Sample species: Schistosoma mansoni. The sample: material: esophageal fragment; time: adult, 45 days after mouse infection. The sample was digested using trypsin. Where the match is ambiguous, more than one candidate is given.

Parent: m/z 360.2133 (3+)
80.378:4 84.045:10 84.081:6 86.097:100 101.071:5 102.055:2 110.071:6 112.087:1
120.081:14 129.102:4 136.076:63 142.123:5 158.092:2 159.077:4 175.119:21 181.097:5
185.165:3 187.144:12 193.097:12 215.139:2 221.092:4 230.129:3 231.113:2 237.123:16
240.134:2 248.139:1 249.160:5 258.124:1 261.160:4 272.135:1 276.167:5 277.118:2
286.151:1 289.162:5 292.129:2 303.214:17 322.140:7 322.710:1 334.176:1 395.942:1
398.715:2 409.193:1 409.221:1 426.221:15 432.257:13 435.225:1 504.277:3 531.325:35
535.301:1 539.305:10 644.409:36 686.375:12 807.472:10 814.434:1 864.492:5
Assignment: ITGYLVEKR, about even; alternatively ITGYIVEKR, about even
Mass alone cannot separate the I and L versions.
Neutral mass: 1077.618 Da
Matched peaks for the leading candidate:
m/z 84.045: immonium E-H2O
m/z 84.081: immonium K-NH3
m/z 86.097: immonium L/I
m/z 102.055: immonium E
m/z 112.087: immonium R-NH3
m/z 136.076: immonium Y
m/z 158.092: y(1)-NH3
m/z 159.077: internal TG
m/z 175.119: y(1)
m/z 187.144: a(2)
m/z 193.097: internal GY-CO
m/z 215.139: b(2)
m/z 221.092: internal GY
m/z 303.214: y(2)
m/z 322.140: internal TGY
m/z 322.710: y(5) 2+
m/z 334.176: internal GYL
m/z 432.257: y(3)
m/z 435.225: b(4)
m/z 531.325: y(4)
m/z 644.409: y(5)
m/z 807.472: y(6)
m/z 864.492: y(7)
Looks chimeric with: TYQFIHNR/3 at m/z 360.19, with y(2) 289.162, y(3) 426.221, y(4) 539.305, y(5) 686.375, y(6) 814.434